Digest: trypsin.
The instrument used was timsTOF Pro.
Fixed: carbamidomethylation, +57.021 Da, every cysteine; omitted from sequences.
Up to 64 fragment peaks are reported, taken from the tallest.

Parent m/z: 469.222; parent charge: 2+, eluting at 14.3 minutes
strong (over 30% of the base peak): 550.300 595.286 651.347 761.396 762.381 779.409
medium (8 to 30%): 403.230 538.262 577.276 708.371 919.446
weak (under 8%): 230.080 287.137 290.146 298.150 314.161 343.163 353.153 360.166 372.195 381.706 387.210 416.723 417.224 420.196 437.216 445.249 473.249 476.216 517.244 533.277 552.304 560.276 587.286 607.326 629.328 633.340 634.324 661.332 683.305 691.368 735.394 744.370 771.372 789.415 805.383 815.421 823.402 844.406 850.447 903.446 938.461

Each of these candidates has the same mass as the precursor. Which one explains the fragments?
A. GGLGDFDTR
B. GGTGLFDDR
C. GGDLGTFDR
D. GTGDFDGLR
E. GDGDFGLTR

Select C (GGDLGTFDR). How many b and y ions match? 2 for A, 3 for B, 9 for C, 1 for D and 2 for E.

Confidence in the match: 0.99
Ions assigned:
b3 230.080
y2 290.146
y5^2 298.150
b4 343.163
y3-NH3 420.196
y3 437.216
y4 538.262
y5-H2O 577.276
y5 595.286
y6 708.371
y7-H2O 805.383
y7 823.402